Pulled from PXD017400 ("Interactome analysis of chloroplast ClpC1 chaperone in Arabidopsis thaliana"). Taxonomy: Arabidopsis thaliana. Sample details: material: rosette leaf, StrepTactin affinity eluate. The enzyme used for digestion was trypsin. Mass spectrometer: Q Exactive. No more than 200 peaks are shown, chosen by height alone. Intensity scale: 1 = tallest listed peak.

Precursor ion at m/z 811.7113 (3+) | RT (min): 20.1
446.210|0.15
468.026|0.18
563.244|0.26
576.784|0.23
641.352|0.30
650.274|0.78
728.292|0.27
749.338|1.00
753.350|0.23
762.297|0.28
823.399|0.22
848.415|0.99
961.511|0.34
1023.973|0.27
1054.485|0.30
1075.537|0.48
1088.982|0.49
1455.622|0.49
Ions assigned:
563.244 → y5
650.274 → y6 +S
749.338 → y7 +V
848.415 → y8 +V
961.511 → y9 +L
1075.537 → y11 +GG
1455.622 → b15-NH3
728.292 → b15-NH3++
Leading candidate: GDEQVKEESGANNGGLVVSGDESR - 90%
PTMs: none
Elemental formula: C96H157N31O43
Share of listed intensity explained: 63%
Bond coverage: 6 of 23
Neutral mass: 2432.112 Da
Residues the ladder does not order: G1-N13, G20-R24